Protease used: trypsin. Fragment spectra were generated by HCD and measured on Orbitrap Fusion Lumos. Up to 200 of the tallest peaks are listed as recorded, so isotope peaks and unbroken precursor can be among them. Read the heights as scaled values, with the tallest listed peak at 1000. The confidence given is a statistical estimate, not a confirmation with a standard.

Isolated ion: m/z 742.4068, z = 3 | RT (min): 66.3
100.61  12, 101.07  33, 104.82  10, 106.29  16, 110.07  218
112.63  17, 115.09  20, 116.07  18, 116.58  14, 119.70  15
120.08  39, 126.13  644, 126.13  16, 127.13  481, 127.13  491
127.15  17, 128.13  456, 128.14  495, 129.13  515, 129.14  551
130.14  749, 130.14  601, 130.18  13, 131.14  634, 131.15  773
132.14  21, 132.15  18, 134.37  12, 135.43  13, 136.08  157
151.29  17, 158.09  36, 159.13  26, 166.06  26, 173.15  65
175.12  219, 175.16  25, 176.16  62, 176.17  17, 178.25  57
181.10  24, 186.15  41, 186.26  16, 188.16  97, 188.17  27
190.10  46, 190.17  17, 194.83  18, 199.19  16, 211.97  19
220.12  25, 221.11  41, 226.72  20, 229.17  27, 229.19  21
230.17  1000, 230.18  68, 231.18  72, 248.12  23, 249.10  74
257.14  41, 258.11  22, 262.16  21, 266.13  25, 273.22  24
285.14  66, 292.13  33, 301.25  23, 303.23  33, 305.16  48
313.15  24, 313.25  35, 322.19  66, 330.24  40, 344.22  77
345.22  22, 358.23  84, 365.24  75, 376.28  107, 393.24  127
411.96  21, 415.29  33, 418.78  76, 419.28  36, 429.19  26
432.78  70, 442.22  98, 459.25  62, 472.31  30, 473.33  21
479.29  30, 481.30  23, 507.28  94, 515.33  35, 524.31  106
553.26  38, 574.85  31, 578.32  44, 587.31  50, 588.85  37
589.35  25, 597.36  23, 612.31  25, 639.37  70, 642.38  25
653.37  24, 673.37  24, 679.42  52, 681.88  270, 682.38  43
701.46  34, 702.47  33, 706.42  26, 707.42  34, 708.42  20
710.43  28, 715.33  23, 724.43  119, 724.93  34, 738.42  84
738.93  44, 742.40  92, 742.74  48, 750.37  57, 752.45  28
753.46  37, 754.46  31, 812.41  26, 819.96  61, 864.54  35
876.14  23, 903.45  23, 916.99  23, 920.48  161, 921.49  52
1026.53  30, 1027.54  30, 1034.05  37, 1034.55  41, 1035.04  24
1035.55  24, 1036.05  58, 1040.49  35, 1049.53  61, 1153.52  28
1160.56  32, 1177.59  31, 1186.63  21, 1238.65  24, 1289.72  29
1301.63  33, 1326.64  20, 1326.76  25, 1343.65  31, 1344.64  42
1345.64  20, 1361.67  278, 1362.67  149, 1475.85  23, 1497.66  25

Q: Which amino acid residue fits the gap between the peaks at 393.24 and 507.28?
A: Spacing 114.04 -> asparagine (N), residue mass 114.04.

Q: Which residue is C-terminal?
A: Arginine [R].

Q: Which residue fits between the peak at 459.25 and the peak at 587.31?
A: The interval measures 128.06 and matches glutamine (Q), residue mass 128.06.

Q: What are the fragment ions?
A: 175.12: y1 +R, 322.19: y2 +F, 459.25: y3 +H, 587.31: y4 +Q, 750.37: y5 +Y, 920.48: y7 +GL, 1049.53: y8 +E, 1177.59: y9 +Q, 1361.67: y11 +PS, 916.99: y13++ +NK[TMT6plex], 393.24: b1 +[TMT6plex]-Y, 507.28: b2 +N, 864.54: b3 +K[TMT6plex], 432.78: b3++, 481.30: b4++ +P, 588.85: b6++ +SQ, 653.37: b7++ +E, 681.88: b8++ +G, 1475.85: b9 +L, 738.42: b9++, 819.96: b10++ +Y, 158.09: y1-NH3, 305.16: y2-NH3, 442.22: y3-NH3, 903.45: y7-NH3, 1160.56: y9-NH3, 1343.65: y11-H2O, 1344.64: y11-NH3, 673.37: b8-NH3++, 365.24: a1, 479.29: a2, 257.14: int HF-CO, 258.11: int QE, 266.13: int QH, 285.14: int HF, 292.13: int YQ, 313.15: int PSQ, 429.19: int YQH, 472.31: int NK[TMT6plex], 612.31: int PSQEGL, 101.07: imm Q, 110.07: imm H, 120.08: imm F, 136.08: imm Y, 230.17: whole tag, 126.13: reporter, 126.13: reporter, 127.13: reporter, 127.13: reporter, 128.13: reporter, 128.14: reporter, 129.13: reporter, 129.14: reporter, 130.14: reporter, 130.14: reporter, 131.14: reporter, 131.15: reporter, 132.14: reporter M+1, 132.15: reporter M+1, 231.18: whole tag M+1, 682.38: b8++ M+1, 738.93: b9++ M+1, 921.49: y7 M+1, 1345.64: y11-NH3 M+1, 1362.67: y11 M+1

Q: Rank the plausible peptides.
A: [TMT6plex]-YNK[TMT6plex]PSQEGLYQHFR
Match confidence: 0.99

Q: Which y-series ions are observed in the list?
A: y1, y2, y3, y4, y5, y7, y8, y9, y11 and y13.

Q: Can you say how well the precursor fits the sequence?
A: The error is +8.6 ppm relative to the theoretical m/z of 742.4004.

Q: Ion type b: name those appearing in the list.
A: b1, b2, b3, b4, b6, b7, b8, b9 and b10.